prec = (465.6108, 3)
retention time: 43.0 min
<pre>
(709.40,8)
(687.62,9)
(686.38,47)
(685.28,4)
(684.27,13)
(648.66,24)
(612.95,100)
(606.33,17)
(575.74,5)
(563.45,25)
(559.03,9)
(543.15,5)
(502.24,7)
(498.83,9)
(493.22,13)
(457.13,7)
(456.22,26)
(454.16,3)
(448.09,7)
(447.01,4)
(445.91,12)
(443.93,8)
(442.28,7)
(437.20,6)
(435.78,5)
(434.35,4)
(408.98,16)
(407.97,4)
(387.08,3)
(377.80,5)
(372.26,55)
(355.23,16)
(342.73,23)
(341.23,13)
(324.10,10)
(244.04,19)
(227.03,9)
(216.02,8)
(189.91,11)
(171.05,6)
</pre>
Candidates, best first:
1) VAVELNREVLPR (prob. 0.99)
Modified residues: none | Matched intensity: 37% | Protein: Thiamine biosynthesis protein ThiS (BAE27_08310, A0A1E7YMD9) | Position in protein: 32-43 | Observed mass: 1393.811 Da | Order taken from the database: N6-E8, V9-R12
Peak identities:
  171.05 b2
  408.98 y10^3
  442.28 y7^2
  456.22 b8^2
  498.83 y8^2
  563.45 y9^2
  612.95 y10^2
  648.66 y11^2

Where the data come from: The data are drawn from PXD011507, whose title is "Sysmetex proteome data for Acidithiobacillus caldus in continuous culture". Sample organism: Acidithiobacillus caldus. The sample: strain: DSM 8584; genome: GCF_000175575.2; setting: axenic continuous culture, 38 °C; medium: Mackintosh basal salt medium with 5 mM potassium tetrathionate, pH 2.0. Proteins were proteolysed with trypsin. The instrument was LTQ Orbitrap Elite, and the fragmentation method was CID. Fragments were measured at unit resolution, so match them within 0.5 m/z.